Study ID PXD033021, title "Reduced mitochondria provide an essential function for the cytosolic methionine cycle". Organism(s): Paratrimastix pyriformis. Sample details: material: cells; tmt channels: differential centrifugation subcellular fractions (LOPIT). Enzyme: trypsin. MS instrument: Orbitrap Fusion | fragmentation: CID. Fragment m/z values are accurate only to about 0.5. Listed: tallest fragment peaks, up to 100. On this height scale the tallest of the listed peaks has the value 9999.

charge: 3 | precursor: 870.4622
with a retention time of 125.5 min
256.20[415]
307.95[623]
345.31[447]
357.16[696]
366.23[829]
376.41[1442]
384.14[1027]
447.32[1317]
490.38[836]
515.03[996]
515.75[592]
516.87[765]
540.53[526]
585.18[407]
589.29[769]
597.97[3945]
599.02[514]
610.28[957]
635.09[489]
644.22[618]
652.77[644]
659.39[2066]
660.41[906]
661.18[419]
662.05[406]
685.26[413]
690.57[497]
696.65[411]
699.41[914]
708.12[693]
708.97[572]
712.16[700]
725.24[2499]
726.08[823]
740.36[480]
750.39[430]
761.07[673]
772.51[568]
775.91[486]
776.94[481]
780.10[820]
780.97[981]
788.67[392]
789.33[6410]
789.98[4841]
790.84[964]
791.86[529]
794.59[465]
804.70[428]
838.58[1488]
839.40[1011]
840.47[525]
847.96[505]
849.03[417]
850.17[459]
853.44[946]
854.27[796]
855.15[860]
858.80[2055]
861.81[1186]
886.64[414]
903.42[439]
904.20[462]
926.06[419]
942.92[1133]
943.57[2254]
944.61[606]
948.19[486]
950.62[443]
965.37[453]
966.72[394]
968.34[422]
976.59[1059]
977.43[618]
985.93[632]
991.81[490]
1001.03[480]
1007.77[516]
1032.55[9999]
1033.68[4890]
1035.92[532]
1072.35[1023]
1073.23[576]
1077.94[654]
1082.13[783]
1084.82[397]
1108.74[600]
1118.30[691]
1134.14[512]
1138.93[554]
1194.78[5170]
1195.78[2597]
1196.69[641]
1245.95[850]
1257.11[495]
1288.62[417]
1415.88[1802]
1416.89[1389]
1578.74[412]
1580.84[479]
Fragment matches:
| m/z | ion |
|---|---|
| 376.41 | y1 +K[TMT6plex] |
| 447.32 | y2 +A |
| 610.28 | y3 +Y |
| 725.24 | y4 +D |
| 838.58 | y5 +I |
| 966.72 | y6 +Q |
| 1194.78 | y8 +PM |
| 597.97 | y8 2+ |
| 789.33 | y12 2+ |
| 659.39 | b5 |
| 903.42 | b7 +PF |
| 1032.55 | b8 +E |
| 1415.88 | b12 |
| 942.92 | b16 2+ |
| 1082.13 | b18 2+ +DY |
| 699.41 | b12-H2O 2+ |
| 660.41 | b5 isotope |
| 726.08 | y4 isotope |
| 839.40 | y5 isotope |
| 1033.68 | b8 isotope |
| 1195.78 | y8 isotope |
| 1416.89 | b12 isotope |
Possible identities:
* [TMT6plex]-ALSGTPFEPGTQPMQIDYAK[TMT6plex] (prob. 0.99)
Mods: a TMT 6/10/11-plex tag on the N-terminus and a TMT 6/10/11-plex tag on K20 | Molecular formula: C112[13C]8H187N25[15N]2O35S | Calculated monoisotopic mass: 2608.3613 Da | Precursor error: +1.3 ppm | Explained intensity: 49% | Cleavages seen: 10 of 19 | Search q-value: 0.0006 | Source protein: RNA recognition motif (PAPYR_305, A0ABQ8UZQ8) | Location: 307-326 | Organism: Paratrimastix pyriformis | Order not shown by the fragments: A1-T5, P6-F7, P9-Q12, P13-M14